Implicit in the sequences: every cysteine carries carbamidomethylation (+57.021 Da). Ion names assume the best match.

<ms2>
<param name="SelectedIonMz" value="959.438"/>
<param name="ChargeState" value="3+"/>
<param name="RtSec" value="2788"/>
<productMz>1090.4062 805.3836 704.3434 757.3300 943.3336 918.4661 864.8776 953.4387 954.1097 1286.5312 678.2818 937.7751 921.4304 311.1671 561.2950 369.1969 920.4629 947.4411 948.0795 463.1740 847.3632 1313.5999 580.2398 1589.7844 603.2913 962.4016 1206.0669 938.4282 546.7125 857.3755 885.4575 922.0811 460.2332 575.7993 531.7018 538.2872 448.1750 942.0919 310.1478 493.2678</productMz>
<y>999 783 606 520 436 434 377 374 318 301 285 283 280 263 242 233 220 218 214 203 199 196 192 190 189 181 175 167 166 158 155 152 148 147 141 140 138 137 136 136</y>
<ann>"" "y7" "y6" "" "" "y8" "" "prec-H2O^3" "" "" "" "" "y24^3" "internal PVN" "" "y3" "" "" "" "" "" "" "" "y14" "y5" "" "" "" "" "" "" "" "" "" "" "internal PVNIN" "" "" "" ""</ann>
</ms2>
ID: (+43.01)-AHSQNSM(+15.99)EFPVNINTTQITTAYGHR (doubtful, 30%); or anything else (leaning, 70%)
Observed mass: 2875.292 Da

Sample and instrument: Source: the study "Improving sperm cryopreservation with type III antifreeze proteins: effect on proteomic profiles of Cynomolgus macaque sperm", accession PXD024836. The peptides result from digestion with trypsin. MS/MS acquired on timsTOF Pro.